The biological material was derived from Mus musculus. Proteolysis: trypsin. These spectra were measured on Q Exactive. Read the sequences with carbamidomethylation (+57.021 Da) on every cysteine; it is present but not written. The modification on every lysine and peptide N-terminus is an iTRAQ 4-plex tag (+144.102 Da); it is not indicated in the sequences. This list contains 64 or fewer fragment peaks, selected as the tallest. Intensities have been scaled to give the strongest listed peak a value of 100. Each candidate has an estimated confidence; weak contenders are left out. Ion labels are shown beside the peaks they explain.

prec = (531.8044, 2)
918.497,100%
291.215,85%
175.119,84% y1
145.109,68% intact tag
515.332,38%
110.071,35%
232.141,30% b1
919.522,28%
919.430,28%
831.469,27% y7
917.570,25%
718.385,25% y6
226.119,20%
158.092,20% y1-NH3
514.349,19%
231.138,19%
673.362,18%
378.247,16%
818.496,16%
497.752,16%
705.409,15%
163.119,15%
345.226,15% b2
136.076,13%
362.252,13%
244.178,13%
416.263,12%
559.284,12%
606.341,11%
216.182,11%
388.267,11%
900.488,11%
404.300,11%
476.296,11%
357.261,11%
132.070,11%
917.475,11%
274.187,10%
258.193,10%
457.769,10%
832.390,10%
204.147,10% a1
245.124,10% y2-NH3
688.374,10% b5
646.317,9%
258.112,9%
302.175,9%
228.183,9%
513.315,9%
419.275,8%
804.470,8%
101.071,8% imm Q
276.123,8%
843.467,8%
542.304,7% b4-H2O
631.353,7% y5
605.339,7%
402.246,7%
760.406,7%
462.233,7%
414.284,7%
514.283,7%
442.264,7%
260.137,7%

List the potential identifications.
SLSQQLSR (prob. 0.99)

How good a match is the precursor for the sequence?
The calculated m/z comes out at 531.8048, for an error of -0.8 ppm.